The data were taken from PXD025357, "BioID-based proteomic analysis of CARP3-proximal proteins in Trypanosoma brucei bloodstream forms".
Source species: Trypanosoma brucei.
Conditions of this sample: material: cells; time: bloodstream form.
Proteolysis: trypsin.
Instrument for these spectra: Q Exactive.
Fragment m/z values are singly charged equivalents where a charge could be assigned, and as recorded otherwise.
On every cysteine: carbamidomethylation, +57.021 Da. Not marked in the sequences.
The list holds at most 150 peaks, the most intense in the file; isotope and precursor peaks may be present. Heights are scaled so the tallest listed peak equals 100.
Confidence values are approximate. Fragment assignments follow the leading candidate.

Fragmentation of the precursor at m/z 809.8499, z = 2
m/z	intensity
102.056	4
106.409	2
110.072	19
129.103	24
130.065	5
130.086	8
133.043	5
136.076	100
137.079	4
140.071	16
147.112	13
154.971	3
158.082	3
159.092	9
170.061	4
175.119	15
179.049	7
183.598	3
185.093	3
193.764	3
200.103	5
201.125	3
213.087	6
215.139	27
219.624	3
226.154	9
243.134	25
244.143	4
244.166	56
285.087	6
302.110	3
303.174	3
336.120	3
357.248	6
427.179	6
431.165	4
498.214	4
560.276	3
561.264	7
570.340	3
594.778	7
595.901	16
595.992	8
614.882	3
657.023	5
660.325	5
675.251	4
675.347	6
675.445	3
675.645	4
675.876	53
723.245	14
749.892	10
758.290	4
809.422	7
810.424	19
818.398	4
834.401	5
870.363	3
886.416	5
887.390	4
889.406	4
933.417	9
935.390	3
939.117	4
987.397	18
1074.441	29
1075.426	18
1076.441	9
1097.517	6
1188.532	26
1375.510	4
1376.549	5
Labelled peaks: 1074.441: y(10)-NH3, 1188.532: y(11), 175.119: y(1), 159.092: W immonium, 933.417: y(8), 594.778: y(11) 2+, 561.264: y(4), 660.325: y(5), 818.398: y(7), 302.110: b(2), 303.174: y(2)
ID: WDEPSADSAVEEQR (prob. 90%)
Modified residues: none
Elemental formula: C67H99N19O28
Calculated mass: 1617.6907 Da
Mass error: -3.4 ppm
Intensity explained: 16%
Cleavages seen: 8 of 13
Protein's organism: Trypanosoma brucei
Measured neutral mass: 1617.685 Da
Residues the ladder does not order: W1-D2, P4-A6, S8-A9